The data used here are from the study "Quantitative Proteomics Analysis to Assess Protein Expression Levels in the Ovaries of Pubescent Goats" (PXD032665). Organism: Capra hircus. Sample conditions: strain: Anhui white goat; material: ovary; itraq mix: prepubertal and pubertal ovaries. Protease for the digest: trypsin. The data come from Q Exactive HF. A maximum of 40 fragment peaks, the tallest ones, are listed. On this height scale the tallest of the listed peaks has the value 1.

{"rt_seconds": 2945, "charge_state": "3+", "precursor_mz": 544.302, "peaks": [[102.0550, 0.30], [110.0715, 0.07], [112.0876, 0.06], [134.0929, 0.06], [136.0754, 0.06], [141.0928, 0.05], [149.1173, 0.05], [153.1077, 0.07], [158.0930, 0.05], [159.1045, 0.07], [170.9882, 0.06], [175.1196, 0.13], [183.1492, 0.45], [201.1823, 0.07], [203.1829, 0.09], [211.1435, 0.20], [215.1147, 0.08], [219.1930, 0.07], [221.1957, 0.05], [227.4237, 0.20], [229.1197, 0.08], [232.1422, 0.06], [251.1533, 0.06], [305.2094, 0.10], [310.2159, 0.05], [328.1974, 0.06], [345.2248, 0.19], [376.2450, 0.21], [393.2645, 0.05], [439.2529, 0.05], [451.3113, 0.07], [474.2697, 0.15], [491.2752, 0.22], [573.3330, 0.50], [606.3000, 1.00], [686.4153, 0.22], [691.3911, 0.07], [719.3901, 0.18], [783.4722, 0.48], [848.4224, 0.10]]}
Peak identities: 175.1196 (y1+ +R), 232.1422 (y2+ +G), 345.2248 (y3+ +L), 474.2697 (y4+ +E), 573.3330 (y5+ +V), 686.4153 (y6+ +I), 783.4722 (y7+ +P), 376.2450 (b1+ +[iTRAQ8plex]-A), 491.2752 (b2+ +D), 606.3000 (b3+ +D), 719.3901 (b4+ +L), 848.4224 (b5+ +E), 158.0930 (y1-NH3+), 215.1147 (y2-NH3+), 328.1974 (y3-NH3+), 229.1197 (y4-NH3++), 691.3911 (a4+), 183.1492 (internal PI-CO), 211.1435 (internal PI), 439.2529 (internal EPIV), 102.0550 (immonium E), 112.0876 (immonium R-NH3), 305.2094 (cleaved tag)
Putative peptide: [iTRAQ8plex]-ADDLEPIVELGR
Match confidence: secure
Competing matches: none
Mods: an iTRAQ 8-plex tag on the N-terminus
Theoretical neutral mass: 1629.8881 Da
Bond coverage: 11 of 11
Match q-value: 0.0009
Source protein: mitogen-activated protein kinase kinase (MAP2K6, A0A8C2RI15)
Organism: Capra hircus